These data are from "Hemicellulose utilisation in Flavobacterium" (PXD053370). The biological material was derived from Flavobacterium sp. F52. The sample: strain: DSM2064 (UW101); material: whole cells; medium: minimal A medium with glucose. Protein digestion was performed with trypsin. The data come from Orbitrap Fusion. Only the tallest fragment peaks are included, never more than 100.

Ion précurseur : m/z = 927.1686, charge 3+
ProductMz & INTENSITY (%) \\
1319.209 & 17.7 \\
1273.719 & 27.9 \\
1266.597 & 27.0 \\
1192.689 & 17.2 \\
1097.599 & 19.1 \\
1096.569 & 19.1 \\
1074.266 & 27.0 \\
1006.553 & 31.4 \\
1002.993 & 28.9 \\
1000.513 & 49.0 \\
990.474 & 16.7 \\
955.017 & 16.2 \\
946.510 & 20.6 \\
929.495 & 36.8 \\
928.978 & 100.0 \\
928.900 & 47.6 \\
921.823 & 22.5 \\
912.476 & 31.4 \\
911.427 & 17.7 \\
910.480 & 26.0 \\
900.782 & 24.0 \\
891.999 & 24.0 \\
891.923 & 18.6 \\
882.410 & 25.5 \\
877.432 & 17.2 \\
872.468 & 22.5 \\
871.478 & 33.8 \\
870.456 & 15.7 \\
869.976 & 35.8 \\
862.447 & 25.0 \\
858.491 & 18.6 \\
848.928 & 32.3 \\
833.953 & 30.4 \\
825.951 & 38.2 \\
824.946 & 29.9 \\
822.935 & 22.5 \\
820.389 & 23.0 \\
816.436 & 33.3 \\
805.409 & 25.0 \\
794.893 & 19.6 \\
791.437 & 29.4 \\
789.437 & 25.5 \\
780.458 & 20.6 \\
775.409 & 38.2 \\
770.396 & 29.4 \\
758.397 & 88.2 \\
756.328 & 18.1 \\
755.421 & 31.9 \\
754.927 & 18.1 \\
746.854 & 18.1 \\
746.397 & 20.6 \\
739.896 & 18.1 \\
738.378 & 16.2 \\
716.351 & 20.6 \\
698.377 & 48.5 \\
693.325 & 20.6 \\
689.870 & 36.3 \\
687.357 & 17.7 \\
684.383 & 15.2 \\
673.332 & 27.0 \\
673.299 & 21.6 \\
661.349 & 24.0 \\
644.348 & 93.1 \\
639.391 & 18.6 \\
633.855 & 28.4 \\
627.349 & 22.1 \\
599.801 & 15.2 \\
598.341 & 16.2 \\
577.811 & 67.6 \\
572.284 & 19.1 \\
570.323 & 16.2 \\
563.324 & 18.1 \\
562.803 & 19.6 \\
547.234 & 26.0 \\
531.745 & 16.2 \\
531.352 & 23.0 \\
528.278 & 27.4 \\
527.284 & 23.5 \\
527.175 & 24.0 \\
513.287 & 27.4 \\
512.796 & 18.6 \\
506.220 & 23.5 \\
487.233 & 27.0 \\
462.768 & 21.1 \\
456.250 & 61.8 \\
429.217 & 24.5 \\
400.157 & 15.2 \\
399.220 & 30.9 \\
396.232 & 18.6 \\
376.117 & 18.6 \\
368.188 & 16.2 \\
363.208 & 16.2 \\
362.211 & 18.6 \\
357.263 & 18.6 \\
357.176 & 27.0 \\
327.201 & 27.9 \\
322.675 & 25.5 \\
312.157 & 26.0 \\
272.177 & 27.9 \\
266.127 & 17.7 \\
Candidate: NADKVVGNIIELEISAIEINPFQPR (high)
PTMs: none; Molecular formula: C124H203N33O39; Precursor mass error: -2.7 ppm; Share of listed intensity explained: 32%; Backbone bonds with an ion: 14 of 24; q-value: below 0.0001; Neutral mass: 2778.484 Da
Peak annotations: 272.18 = y2, 322.68 = y5++, 357.18 = internal-EIN, 429.22 = b4, 456.25 = b9++, 487.23 = internal-NPFQ, 512.80 = b10++, 528.28 = b5, 627.35 = b6, 633.86 = b12++, 644.35 = y5, 684.38 = y12-NH3++, 689.87 = b13-NH3++, 698.38 = b13++, 746.40 = b14-NH3++, 754.93 = b14++, 758.40 = y6, 789.44 = b15-H2O++, 824.95 = b16-H2O++, 833.95 = b16++, 871.48 = y7, 946.51 = b18-NH3++, 955.02 = b18++, 1000.51 = y8, 1006.55 = b10-H2O, 1096.57 = y9-NH3